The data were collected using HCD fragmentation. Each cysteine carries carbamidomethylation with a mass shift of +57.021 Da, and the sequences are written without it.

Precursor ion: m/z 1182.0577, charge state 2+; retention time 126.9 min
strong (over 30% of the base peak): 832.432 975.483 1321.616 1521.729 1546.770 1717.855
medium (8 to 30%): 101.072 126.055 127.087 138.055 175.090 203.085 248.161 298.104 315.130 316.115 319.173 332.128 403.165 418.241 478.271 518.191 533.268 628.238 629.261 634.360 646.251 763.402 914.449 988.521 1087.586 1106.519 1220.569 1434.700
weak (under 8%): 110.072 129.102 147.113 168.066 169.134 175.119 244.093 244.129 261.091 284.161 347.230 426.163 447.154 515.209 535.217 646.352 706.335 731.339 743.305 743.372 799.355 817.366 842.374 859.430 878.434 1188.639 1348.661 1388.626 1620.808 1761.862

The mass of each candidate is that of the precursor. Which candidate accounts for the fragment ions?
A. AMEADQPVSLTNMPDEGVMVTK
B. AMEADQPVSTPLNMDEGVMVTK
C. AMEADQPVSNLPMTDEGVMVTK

A, sequence AMEADQPVSLTNMPDEGVMVTK.

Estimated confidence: confident
Fragment matches:
m/z 101.072: Q immonium
m/z 129.102: y1-18
m/z 147.113: y1
m/z 175.090: a2
m/z 203.085: b2
m/z 244.093: internal DQ
m/z 248.161: y2
m/z 261.091: internal ME
m/z 284.161: internal PVS
m/z 298.104: internal EAD-18
m/z 315.130: internal ADQ
m/z 316.115: internal EAD
m/z 332.128: b3
m/z 347.230: y3
m/z 403.165: b4
m/z 447.154: internal MEAD
m/z 478.271: y4
m/z 518.191: b5
m/z 628.238: b6-18
m/z 629.261: internal PDEGVM
m/z 634.360: y6
m/z 646.251: b6
m/z 743.305: b7
m/z 763.402: y7
m/z 842.374: b8
m/z 859.430: y16^2
m/z 878.434: y8
m/z 914.449: y17-18^2
m/z 975.483: y9
m/z 1106.519: y10
m/z 1220.569: y11
m/z 1321.616: y12
m/z 1388.626: b13
m/z 1434.700: y13
m/z 1521.729: y14
m/z 1620.808: y15
m/z 1717.855: y16